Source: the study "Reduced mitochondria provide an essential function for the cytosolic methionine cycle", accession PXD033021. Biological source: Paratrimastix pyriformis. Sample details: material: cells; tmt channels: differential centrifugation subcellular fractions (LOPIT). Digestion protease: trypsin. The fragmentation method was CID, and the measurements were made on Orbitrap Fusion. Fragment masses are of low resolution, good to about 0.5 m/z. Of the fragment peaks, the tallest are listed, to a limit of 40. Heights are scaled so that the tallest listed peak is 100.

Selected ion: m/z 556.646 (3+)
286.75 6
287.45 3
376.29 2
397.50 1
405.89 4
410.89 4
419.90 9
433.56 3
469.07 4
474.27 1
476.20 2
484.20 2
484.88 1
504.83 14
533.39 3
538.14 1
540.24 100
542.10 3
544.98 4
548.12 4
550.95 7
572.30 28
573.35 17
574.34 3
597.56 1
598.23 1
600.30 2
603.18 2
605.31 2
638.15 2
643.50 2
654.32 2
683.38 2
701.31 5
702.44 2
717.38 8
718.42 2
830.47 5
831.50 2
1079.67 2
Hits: {"[+229.1629]-LWATHLNEIWR": "99%"}
Modified residues: a TMT 6/10/11-plex tag on the N-terminus; Explained intensity: 29%; Bonds covered: 4 of 10; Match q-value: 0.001; Source protein: Uncharacterized protein (PAPYR_11332, A0ABQ8U3X9); Position in protein: 275-285; Organism: Paratrimastix pyriformis; Observed mass: 1666.916 Da
Ion assignments: b5-H2O²⁺ (410.89), b5²⁺ (419.90), y7²⁺ (484.20), b7²⁺ (533.39), p-H2O³⁺ (550.95), a3 (572.30), b4 (701.31), b4+i (702.44), y5 (717.38), y5+i (718.42), y6 (830.47), y6+i (831.50)